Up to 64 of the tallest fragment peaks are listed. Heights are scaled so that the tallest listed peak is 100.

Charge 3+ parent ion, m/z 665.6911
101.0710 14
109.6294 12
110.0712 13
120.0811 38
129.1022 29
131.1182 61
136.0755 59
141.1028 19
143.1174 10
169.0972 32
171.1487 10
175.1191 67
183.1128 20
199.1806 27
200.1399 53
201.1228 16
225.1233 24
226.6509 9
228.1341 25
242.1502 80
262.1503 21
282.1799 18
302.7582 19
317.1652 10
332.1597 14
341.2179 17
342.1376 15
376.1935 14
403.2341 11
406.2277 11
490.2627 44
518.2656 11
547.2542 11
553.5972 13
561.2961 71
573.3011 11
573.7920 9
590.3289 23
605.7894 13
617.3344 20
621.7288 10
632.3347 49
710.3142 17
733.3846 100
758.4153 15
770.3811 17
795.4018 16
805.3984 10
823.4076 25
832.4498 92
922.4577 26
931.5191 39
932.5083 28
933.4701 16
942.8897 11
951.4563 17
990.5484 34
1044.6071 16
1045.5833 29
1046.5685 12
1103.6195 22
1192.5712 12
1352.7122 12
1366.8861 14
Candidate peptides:
1) LQPAYAGSYLVVTAASLDR, 0.99
PTMs: none | Molecular formula: C90H143N23O28 | Calculated monoisotopic mass: 1994.0473 Da | Precursor error: +2.1 ppm | Explained intensity: 50% | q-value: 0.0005 | Observed mass: 1994.051 Da | Residues whose order the peaks leave open: L1-Q2, P3-Y5, A6-Y9, L17-D18
Identified fragments:
101.0710 14 immonium Q
109.6294 12 none
110.0712 13 none
120.0811 38 none
129.1022 29 none
131.1182 61 none
136.0755 59 immonium Y
141.1028 19 PA-28 internal
143.1174 10 none
169.0972 32 PA internal
171.1487 10 none
175.1191 67 y1
183.1128 20 VT-18 internal
199.1806 27 none
200.1399 53 none
201.1228 16 VT internal
225.1233 24 b2-17
226.6509 9 none
228.1341 25 none
242.1502 80 b2
262.1503 21 none
282.1799 18 none
302.7582 19 none
317.1652 10 none
332.1597 14 PAY internal
341.2179 17 none
342.1376 15 none
376.1935 14 none
403.2341 11 y3
406.2277 11 none
490.2627 44 y4
518.2656 11 none
547.2542 11 PAYAGS internal
553.5972 13 none
561.2961 71 y5
573.3011 11 b5
573.7920 9 none
590.3289 23 none
605.7894 13 none
617.3344 20 none
621.7288 10 none
632.3347 49 y6
710.3142 17 none
733.3846 100 y7
758.4153 15 none
770.3811 17 b8-18
795.4018 16 none
805.3984 10 none
823.4076 25 none
832.4498 92 y8
922.4577 26 none
931.5191 39 y9
932.5083 28 none
933.4701 16 none
942.8897 11 none
951.4563 17 b9
990.5484 34 none
1044.6071 16 y10
1045.5833 29 none
1046.5685 12 none
1103.6195 22 none
1192.5712 12 none
1352.7122 12 none
1366.8861 14 none

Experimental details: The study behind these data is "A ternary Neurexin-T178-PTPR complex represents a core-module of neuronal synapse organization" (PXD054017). Species listed for the study: Mus musculus and Rattus norvegicus. Cleaved with trypsin.